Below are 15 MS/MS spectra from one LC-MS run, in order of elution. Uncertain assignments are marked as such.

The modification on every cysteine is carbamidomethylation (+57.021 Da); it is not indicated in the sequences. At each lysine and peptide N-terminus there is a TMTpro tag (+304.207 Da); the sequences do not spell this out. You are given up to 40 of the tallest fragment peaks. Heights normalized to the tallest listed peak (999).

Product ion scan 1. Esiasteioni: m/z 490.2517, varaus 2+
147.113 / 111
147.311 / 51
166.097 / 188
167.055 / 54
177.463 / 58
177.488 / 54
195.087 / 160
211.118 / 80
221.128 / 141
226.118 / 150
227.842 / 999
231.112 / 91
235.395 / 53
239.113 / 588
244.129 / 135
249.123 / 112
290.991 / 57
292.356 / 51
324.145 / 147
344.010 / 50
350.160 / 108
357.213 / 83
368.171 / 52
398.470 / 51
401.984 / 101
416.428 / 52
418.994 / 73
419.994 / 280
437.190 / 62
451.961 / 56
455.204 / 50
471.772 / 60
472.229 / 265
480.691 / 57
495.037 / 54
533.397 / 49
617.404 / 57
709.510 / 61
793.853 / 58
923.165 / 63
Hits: no peptide assigned

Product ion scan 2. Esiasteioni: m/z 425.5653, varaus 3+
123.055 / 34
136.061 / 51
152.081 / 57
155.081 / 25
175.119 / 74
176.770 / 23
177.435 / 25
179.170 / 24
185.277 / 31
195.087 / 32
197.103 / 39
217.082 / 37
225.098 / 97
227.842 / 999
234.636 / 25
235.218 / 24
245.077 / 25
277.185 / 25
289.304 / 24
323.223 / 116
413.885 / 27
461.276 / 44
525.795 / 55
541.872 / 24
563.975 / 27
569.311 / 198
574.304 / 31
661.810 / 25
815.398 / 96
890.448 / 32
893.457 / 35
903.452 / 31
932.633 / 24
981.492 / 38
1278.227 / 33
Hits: no reliable match

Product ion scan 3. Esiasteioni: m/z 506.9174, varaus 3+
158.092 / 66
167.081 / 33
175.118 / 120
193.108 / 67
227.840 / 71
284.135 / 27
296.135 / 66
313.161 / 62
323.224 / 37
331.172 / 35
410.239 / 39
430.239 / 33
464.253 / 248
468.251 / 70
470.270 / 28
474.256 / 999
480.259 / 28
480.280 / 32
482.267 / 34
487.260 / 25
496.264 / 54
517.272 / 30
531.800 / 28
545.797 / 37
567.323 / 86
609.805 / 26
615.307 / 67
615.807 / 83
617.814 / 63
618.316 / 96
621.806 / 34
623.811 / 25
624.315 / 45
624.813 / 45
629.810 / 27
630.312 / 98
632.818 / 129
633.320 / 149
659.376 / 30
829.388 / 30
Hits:
#1 TRNNNSVSS(+79.97)R | 0.55
#2 TRNNNSVS(+79.97)SR | 0.15
Assigned peaks, assuming the first:
175.12 → y(1) +R
496.26 → b(6)^2
545.80 → b(7)^2 +V
158.09 → y(1)-17
331.17 → y(3)-98
430.24 → y(4)-98
517.27 → y(5)-98
659.38 → b(3)-17
487.26 → b(6)-18^2
474.26 → parent-98^3

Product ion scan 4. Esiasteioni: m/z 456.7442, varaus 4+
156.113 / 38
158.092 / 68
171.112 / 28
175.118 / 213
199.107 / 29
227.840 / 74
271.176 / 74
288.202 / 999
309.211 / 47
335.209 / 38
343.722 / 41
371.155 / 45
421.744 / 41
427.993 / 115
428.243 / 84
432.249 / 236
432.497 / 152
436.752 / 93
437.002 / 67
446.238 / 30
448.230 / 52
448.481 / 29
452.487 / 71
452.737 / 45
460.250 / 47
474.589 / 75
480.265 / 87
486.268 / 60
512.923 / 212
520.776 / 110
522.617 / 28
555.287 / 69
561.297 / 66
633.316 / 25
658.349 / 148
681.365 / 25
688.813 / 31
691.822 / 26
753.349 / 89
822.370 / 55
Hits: unknown

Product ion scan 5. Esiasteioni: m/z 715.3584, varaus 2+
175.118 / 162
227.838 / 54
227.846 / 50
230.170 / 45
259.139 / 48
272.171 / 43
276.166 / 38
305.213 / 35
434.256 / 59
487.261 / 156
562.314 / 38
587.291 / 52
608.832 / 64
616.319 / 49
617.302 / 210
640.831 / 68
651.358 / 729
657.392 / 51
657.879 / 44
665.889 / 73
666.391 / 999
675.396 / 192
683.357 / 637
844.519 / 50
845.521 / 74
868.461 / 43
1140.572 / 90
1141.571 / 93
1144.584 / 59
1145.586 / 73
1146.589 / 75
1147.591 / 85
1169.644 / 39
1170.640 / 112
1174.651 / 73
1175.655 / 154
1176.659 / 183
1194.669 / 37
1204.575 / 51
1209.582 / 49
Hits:
#1 EQM(+15.99)GQM(+15.99)LTR | 0.60
Assigned peaks:
175.12 → y(1) +R
276.17 → y(2) +T
434.26 → b(1) +E
562.31 → b(2) +Q
259.14 → y(2)-17
683.36 → parent-64^2
305.21 → tag ion

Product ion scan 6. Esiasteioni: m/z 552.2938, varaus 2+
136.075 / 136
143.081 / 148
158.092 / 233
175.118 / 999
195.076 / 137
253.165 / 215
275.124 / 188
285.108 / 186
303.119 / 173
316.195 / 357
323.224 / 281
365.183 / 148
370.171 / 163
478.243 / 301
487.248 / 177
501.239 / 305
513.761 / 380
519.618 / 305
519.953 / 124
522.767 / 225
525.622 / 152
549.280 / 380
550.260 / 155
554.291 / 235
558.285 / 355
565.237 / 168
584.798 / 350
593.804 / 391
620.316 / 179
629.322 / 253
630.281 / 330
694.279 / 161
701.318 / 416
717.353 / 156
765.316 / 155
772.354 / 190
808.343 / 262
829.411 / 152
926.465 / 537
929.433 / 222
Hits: unknown

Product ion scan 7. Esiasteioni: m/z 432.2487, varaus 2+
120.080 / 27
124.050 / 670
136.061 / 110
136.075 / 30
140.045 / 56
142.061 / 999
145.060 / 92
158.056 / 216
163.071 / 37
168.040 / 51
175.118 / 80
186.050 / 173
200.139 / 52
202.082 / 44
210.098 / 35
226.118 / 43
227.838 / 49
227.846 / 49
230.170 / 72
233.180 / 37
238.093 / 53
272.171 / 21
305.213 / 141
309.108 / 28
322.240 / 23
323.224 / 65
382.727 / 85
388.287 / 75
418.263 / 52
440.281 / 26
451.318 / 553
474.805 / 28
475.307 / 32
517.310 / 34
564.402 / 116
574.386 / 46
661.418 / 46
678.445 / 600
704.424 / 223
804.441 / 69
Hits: no peptide assigned

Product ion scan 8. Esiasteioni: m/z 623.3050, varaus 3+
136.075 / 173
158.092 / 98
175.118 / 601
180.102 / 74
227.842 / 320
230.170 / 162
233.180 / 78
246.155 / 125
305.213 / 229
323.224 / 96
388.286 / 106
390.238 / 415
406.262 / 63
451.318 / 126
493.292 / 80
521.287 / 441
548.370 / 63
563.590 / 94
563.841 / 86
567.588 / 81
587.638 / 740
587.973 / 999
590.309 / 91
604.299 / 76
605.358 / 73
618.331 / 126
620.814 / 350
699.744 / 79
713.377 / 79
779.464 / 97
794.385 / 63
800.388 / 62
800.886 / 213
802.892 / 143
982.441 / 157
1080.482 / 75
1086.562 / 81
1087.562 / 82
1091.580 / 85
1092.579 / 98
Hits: no reliable match

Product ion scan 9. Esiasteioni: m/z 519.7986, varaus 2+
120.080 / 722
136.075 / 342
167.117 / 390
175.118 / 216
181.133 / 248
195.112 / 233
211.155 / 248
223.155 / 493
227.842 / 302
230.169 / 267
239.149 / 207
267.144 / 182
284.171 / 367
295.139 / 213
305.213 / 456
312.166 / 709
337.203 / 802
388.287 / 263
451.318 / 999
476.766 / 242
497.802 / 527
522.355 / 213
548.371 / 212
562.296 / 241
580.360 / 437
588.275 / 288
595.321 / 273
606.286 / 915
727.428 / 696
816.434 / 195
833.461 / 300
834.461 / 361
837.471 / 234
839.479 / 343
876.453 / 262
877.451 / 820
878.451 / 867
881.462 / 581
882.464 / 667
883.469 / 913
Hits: unidentified

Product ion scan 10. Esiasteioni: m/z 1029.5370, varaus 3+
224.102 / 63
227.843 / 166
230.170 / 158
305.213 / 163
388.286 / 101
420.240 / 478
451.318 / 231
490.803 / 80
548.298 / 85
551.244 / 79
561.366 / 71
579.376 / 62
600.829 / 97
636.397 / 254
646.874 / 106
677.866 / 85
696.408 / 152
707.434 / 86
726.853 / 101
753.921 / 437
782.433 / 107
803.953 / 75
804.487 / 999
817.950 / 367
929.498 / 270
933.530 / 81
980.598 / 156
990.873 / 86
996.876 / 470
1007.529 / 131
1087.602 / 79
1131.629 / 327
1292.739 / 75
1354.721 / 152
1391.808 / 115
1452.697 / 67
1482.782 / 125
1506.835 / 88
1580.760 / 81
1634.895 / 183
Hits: unidentified

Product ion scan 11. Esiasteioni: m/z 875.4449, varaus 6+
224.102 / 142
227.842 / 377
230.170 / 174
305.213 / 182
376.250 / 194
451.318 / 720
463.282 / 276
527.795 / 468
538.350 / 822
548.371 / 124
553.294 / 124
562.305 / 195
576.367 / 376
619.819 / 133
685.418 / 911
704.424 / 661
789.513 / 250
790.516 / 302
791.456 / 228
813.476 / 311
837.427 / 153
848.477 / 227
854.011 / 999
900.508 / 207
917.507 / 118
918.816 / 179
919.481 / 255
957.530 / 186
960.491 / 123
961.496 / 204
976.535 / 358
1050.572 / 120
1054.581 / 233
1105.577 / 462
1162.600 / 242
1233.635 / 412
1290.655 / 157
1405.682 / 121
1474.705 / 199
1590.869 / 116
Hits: unidentified

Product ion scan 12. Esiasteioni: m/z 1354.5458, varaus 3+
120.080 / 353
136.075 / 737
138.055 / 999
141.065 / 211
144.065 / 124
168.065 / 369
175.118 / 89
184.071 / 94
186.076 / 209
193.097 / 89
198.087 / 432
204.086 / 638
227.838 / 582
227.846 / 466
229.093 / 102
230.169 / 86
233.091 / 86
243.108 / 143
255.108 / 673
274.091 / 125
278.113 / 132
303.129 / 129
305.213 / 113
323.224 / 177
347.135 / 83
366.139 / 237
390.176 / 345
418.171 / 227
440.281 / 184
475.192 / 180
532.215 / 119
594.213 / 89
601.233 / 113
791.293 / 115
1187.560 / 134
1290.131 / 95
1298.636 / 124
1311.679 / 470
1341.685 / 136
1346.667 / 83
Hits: unknown

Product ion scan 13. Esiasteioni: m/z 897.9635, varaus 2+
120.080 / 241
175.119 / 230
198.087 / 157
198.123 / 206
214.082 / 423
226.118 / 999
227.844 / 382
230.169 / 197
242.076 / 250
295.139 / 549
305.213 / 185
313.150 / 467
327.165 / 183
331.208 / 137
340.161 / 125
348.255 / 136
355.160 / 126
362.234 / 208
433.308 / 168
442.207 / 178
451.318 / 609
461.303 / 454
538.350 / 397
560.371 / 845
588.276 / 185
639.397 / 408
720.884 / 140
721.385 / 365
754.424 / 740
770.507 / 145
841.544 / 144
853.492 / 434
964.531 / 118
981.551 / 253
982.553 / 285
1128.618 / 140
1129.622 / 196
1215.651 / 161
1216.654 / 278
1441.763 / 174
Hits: unidentified

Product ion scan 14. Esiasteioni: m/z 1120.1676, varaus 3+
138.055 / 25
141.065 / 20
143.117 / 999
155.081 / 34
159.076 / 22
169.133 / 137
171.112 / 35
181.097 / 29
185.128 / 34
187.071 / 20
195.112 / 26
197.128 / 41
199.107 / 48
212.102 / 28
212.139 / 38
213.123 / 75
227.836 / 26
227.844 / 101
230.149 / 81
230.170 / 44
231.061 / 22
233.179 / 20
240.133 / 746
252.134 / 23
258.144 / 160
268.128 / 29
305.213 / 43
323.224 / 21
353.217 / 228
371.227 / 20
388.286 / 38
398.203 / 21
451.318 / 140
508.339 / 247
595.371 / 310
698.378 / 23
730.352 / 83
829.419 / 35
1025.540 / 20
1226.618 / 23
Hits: no reliable match

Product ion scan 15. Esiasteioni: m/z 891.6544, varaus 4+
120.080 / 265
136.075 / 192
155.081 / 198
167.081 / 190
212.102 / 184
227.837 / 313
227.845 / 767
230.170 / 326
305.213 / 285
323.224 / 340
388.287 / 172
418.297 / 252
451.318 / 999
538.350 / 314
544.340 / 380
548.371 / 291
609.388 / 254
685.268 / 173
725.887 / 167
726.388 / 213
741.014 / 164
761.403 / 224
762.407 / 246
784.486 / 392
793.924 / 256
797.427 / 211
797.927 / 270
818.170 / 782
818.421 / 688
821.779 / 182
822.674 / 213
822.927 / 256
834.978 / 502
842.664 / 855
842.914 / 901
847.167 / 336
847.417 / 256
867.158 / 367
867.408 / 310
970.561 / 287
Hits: no peptide assigned

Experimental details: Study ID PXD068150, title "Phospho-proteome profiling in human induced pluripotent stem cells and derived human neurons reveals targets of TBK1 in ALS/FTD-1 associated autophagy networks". Biological source: Homo sapiens. Conditions of this sample: method: TMTpro 18-plex, Orbitrap HCD MS2. The peptides result from digestion with trypsin. Fragmentation method: HCD.